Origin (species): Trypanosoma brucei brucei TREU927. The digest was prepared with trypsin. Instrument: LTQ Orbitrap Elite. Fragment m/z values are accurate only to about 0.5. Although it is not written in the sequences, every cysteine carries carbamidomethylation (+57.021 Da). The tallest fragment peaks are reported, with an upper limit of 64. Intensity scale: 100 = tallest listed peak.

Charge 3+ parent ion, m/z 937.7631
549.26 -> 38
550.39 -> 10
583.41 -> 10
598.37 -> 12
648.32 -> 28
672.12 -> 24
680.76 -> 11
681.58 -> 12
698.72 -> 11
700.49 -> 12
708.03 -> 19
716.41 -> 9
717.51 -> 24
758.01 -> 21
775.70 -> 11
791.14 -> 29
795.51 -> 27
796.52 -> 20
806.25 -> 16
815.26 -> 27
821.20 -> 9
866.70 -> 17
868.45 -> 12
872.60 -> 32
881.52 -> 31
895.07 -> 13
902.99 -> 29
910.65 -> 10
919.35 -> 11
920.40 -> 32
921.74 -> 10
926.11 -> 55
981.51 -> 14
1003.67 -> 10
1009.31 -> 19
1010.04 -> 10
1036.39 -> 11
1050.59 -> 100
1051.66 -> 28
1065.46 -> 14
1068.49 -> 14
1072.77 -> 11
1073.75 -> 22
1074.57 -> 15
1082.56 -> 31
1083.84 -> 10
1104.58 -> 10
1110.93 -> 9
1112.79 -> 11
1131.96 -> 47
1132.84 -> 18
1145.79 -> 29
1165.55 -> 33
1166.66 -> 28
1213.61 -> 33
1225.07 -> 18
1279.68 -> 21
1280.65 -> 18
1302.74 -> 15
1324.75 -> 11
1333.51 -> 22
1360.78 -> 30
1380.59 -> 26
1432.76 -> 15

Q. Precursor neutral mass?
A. It comes to 2810.267 Da, via (m/z − 1.00728) × 3.

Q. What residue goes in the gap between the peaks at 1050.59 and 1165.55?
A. The gap comes to 114.96. The residue that fits is aspartate (D), residue mass 115.03.

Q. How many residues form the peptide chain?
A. 26 amino acid residues.

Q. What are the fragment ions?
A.
| m/z | ion |
|---|---|
| 549.26 | y5 |
| 648.32 | y6 |
| 795.51 | y7 |
| 1050.59 | y10 |
| 1165.55 | y11 |
| 583.41 | y11++ |
| 1279.68 | y12 |
| 1380.59 | y13 |
| 981.51 | b9 |
| 1213.61 | b11 |
| 1360.78 | b12 |
| 716.41 | b13++ |
| 881.52 | b16++ |
| 1009.31 | b19++ |
| 1131.96 | b21++ |
| 1333.51 | b25++ |
| 1065.46 | b10-NH3 |
| 758.01 | b14-H2O++ |
| 872.60 | b16-H2O++ |
| 1082.56 | b10 or b20++ |
| 550.39 | y5 isotope |
| 1051.66 | y10 isotope |
| 1166.66 | y11 isotope |
| 1280.65 | y12 isotope |

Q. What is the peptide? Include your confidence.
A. HEGETLEANTMFATNDPSAFVSDTVK (confidence 0.99)

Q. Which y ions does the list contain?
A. y5, y6, y7, y10, y11, y12 and y13.

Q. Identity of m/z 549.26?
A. The m/z 549.26 peak is y5, meaning the last 5 residues (SDTVK), charge 1+.